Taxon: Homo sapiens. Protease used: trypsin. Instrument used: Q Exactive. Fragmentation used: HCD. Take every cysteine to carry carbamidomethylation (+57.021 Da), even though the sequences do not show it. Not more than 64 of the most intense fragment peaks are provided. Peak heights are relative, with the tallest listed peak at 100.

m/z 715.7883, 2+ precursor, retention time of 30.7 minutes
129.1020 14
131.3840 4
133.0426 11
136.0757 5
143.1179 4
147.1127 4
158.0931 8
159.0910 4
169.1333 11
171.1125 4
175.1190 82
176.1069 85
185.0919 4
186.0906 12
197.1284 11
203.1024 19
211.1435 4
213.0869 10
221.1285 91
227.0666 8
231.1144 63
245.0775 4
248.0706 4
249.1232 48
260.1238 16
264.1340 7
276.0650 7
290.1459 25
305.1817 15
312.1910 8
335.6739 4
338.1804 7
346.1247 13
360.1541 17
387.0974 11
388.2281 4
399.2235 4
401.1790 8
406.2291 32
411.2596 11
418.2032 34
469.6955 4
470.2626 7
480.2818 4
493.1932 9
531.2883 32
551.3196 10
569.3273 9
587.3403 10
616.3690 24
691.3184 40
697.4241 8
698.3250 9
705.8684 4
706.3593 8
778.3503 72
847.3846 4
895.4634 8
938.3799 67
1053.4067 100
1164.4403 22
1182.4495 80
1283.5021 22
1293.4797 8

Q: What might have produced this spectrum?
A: FTEDCSCLQDR
Confidence: near certain

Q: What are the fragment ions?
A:
immonium C(cam) 133.0426
y1-NH3 158.0931
y1 175.1190
a2 221.1285
internal-ED-H2O 227.0666
b2-H2O 231.1144
internal-ED 245.0775
internal-CS 248.0706
b2 249.1232
internal-DC 276.0650
y2 290.1459
internal-TED 346.1247
b3-H2O 360.1541
y3-NH3 401.1790
y3 418.2032
y7^2+ 469.6955
b4 493.1932
y4 531.2883
y5 691.3184
y6 778.3503
y7 938.3799
y8 1053.4067
y9-H2O 1164.4403
y9 1182.4495
y10 1283.5021

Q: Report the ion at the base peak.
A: At m/z 1053.4067: y8, corresponding to the last 8 residues (DCSCLQDR), charge 1+.

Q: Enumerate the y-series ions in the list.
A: y1, y2, y3, y4, y5, y6, y7, y8, y9 and y10.